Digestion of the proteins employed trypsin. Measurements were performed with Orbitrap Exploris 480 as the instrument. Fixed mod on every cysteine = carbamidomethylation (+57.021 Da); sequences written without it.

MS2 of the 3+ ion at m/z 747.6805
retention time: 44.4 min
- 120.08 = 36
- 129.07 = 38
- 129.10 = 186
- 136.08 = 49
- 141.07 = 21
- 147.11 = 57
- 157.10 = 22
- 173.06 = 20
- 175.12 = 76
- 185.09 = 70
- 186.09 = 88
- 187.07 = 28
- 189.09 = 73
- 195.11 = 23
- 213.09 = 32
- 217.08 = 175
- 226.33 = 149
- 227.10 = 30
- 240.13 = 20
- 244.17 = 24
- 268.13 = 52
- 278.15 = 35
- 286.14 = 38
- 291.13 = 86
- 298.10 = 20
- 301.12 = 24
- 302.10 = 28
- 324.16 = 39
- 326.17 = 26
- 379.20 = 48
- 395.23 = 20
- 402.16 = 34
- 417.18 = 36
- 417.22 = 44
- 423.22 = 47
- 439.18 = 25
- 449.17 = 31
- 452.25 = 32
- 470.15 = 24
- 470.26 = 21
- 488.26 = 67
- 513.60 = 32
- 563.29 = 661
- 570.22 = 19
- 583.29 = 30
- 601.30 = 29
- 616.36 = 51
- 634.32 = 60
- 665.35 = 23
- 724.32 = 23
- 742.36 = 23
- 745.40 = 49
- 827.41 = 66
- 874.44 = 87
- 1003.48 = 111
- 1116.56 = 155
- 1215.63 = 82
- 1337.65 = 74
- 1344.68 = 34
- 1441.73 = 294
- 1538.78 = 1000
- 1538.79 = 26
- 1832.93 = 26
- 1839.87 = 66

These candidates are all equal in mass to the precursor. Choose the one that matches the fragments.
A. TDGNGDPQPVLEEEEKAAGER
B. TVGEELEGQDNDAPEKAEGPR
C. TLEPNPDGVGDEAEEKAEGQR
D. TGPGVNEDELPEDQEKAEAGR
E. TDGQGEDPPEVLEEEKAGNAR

E fits best. How many b and y ions does each candidate match? 2 for A, 1 for B, 1 for C, 2 for D and 16 for E.

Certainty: 0.99
Annotated peaks:
mz,ion
129.07,int. AG
173.06,int. DG
175.12,y1
185.09,int. DP-CO
186.09,int. GQ
187.07,int. GE
189.09,a2
195.11,int. PP
213.09,int. DP
217.08,b2
227.10,int. PE
301.12,int. DGQ
302.10,int. GED
324.16,int. PPE
326.17,int. PEV
402.16,b4
417.22,y4
423.22,int. PPEV
439.18,int. EDPP
488.26,y5
570.22,b6-H2O
616.36,y6
665.35,int. PPEVLE
745.40,y7
827.41,y15++
874.44,y8
1003.48,y9
1116.56,y10
1215.63,y11
1344.68,y12
1441.73,y13
1538.78,y14
1839.87,y17